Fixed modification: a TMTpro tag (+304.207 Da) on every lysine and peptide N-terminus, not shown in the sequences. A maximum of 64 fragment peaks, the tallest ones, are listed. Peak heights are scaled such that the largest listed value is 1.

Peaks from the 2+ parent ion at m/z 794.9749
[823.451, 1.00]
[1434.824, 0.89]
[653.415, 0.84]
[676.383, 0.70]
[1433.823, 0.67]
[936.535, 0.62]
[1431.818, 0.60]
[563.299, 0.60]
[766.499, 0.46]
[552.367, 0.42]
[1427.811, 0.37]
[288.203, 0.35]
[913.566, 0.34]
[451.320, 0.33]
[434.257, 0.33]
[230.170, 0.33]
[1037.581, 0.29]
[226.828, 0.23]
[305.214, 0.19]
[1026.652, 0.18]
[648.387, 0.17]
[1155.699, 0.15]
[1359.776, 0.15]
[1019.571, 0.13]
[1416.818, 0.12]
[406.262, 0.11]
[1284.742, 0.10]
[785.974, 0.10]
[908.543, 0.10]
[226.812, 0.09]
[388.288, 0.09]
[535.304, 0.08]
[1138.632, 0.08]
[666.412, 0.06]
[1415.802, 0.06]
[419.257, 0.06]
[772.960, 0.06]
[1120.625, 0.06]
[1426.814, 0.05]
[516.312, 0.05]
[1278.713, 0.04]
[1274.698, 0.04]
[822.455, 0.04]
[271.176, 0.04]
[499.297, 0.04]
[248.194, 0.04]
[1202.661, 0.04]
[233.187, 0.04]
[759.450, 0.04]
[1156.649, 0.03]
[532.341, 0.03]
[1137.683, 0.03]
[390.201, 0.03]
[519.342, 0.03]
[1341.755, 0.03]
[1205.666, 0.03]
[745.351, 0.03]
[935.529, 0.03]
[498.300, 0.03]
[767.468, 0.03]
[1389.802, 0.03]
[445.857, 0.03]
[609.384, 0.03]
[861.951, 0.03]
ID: EELFITTK
Estimated confidence: 0.99
Modifications: only the fixed ones
Calculated monoisotopic mass: 1587.9369 Da
Precursor error: -1.0 ppm
Backbone bonds with an ion: 7 of 7
Order not fixed by the main ion series: none
Marked peaks: y1 at 451.32, y2 at 552.37, y3 at 653.42, y4 at 766.50, y5 at 913.57, y6 at 1026.65, y7 at 1155.70, b1 at 434.26, b2 at 563.30, b3 at 676.38, b4 at 823.45, b5 at 936.54, b6 at 1037.58, b7 at 1138.63, y7-H2O at 1137.68, b6-H2O at 1019.57, b7-H2O at 1120.63, a1 at 406.26, a2 at 535.30, a3 at 648.39, a5 at 908.54, precursor-H2O 2+ at 785.97, ELF internal at 390.20, cleaved tag at 305.21

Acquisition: The digestion used trypsin. The experiment used Orbitrap Fusion Lumos as its mass spectrometer.